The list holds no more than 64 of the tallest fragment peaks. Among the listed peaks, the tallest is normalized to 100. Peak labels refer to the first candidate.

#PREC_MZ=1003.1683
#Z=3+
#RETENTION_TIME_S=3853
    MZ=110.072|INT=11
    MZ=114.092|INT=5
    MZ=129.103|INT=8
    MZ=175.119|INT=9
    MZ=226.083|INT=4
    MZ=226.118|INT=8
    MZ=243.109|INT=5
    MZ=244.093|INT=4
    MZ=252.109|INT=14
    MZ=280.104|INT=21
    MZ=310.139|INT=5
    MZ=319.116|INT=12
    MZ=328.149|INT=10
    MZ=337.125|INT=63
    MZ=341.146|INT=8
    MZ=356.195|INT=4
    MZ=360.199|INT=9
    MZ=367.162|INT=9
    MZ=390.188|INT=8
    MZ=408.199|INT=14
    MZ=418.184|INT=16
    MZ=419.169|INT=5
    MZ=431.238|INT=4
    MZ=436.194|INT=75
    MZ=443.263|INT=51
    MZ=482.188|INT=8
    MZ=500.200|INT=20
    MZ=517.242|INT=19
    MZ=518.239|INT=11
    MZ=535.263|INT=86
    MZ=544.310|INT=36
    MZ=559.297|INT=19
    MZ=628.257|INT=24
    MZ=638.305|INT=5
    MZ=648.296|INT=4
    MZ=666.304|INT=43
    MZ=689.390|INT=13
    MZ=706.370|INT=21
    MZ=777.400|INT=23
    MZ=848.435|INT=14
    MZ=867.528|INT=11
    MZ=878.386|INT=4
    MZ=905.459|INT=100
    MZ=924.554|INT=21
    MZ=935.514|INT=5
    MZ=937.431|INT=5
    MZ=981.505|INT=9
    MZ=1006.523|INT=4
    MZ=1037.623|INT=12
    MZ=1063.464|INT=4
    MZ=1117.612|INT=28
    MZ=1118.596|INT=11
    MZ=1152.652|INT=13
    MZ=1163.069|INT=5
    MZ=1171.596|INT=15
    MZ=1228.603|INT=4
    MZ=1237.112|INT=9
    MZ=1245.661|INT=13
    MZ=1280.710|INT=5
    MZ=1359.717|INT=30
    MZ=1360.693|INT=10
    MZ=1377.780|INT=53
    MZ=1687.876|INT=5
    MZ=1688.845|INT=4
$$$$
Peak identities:
y1: 175.119
y3: 360.199
y4: 431.238
y6: 559.297
y7: 706.370
y8: 777.400
y9: 848.435
y10: 905.459
y12: 1117.612
y13: 1245.661
y14: 1359.717
y17: 1687.876
y23++: 1171.596
y24++: 1237.112
b2: 280.104
b3: 337.125
b4: 436.194
b5: 535.263
b6: 666.304
b8: 878.386
b10: 1063.464
y24-NH3++: 1228.603
b3-H2O: 319.116
b4-H2O: 418.184
b4-NH3: 419.169
b5-NH3: 518.239
b6-H2O: 648.296
b17-NH3++: 937.431
a2: 252.109
a4: 408.199
a6: 638.305
internal EN-H2O: 226.083
internal NQ: 243.109
internal EN: 244.093
internal LNQ: 356.195
Imm-H: 110.072
Candidate peptides:
1. [Formyl]-NHGVVMPDANKENTLNQLVGAAFGAAGQR - 90%
Mods: formylation on the N-terminus
Formula: C127H203N41O42S
Monoisotopic mass: 3006.4730 Da
Intensity explained: 65%
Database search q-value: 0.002

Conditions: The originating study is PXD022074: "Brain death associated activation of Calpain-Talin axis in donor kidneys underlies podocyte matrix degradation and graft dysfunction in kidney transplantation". The sample derives from Homo sapiens. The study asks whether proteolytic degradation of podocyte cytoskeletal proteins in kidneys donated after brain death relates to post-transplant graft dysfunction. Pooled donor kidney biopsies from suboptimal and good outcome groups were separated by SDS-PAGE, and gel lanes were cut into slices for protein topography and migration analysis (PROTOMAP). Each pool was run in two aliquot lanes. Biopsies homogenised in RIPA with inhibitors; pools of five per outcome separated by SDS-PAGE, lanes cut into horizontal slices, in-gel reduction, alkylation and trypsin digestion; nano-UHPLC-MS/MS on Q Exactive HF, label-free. Protease used: trypsin. Data were collected on Q Exactive HF.